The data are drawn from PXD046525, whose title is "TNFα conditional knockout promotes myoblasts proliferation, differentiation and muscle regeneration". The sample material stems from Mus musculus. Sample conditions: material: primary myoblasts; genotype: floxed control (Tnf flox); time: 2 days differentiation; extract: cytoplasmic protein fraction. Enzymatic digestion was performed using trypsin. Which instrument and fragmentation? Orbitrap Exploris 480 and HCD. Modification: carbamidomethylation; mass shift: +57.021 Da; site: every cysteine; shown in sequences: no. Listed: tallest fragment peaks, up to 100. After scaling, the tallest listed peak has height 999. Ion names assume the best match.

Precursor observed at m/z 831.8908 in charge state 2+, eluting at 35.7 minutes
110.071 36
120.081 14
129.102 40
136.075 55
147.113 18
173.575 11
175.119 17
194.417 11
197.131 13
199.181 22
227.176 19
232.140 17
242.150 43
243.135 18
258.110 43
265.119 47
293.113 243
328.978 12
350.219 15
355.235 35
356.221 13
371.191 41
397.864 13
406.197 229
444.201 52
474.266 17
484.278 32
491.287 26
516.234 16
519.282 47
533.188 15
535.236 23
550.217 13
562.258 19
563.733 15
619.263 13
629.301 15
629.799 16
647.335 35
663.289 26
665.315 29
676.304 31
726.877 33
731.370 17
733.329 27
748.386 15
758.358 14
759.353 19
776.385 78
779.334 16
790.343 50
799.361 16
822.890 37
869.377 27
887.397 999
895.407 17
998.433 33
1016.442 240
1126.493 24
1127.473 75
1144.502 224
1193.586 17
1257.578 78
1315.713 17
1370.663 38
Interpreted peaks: 175.119 is y1+ +R, 232.140 is y2+ +G, 562.258 is y6+, 676.304 is y8+ +GG, 733.329 is y9+ +G, 790.343 is y10+ +G, 887.397 is y11+ +P, 444.201 is y11++, 1016.442 is y12+ +E, 1144.502 is y13+ +Q, 1257.578 is y14+ +L, 629.301 is y14++, 1370.663 is y15+ +L, 293.113 is b2+ +YE, 406.197 is b3+ +L, 519.282 is b4+ +L, 647.335 is b5+ +Q, 776.385 is b6+ +E, 869.377 is y11-H2O+, 998.433 is y12-H2O+, 1126.493 is y13-H2O+, 1127.473 is y13-NH3+, 759.353 is b6-NH3+, 265.119 is a2+, 491.287 is a4+, 748.386 is a6+, 822.890 is precursor-H2O++, 199.181 is int LL-CO, 227.176 is int LL, 242.150 is int LQ, 243.135 is int EL, 258.110 is int QE, 355.235 is int LLQ, 356.221 is int ELL, 371.191 is int LQE, 484.278 is int ELLQ, 136.075 is immonium Y, 629.799 is y14++ isotope
Peptide matches: {"YELLQEPGGGGGSGEGR": "confident, 99%"}
Explained intensity: 86%; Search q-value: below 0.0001; Organism: Mus musculus; Observed mass: 1661.767 Da